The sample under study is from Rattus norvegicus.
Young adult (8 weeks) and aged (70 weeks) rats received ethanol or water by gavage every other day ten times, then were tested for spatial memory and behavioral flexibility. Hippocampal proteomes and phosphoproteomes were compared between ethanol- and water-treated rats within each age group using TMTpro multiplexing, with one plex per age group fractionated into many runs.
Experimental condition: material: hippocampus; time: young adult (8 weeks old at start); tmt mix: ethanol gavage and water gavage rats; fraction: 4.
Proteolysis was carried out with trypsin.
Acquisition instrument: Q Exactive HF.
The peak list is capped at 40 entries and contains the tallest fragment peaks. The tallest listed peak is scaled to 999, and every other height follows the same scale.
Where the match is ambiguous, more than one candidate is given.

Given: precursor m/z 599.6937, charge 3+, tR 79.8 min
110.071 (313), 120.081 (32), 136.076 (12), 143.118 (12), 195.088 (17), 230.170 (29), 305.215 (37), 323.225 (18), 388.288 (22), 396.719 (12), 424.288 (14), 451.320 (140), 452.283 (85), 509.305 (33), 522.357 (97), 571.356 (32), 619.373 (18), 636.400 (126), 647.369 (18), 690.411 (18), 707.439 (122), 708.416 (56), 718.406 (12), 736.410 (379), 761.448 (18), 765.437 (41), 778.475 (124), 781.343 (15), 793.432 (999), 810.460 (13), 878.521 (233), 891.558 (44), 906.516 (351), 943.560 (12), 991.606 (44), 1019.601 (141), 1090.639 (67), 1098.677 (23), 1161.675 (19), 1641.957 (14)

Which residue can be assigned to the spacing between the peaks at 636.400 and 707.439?
The two peaks differ by 71.039; this matches alanine (A), residue mass 71.037.

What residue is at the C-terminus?
K (lysine).

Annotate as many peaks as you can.
- y(1) +K[+304.2071], 451.320
- y(2) +A, 522.357
- y(3) +N, 636.400
- y(4) +A, 707.439
- y(5) +A, 778.475
- y(6) +L, 891.558
- b(1) +[+304.2071]-F, 452.283
- b(3) +FH, 736.410
- b(4) +G, 793.432
- b(5) +L, 906.516
- b(6) +L, 1019.601
- b(7) +A, 1090.639
- b(8) +A, 1161.675
- y(3)-NH3, 619.373
- y(4)-NH3, 690.411
- y(5)-NH3, 761.448
- b(3)-H2O, 718.406
- a(1), 424.288
- a(2), 571.356
- a(3), 708.416
- a(4), 765.437
- a(5), 878.521
- a(6), 991.606
- internal HG, 195.088
- H immonium, 110.071
- F immonium, 120.081
- tag ion, 305.215

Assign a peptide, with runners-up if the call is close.
[+304.2071]-FFHGLLAANAK[+304.2071] (confident, 99%)

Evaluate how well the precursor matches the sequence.
The error is -0.1 ppm, given a calculated m/z of 599.6937.

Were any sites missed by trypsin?
Zero.

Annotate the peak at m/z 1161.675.
The ion b(8) gives the peak at m/z 1161.675; it corresponds to the first 8 residues (FFHGLLAA), charge 1+.

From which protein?
Histamine N-methyltransferase (Hnmt, Q01984), residues 158 to 168.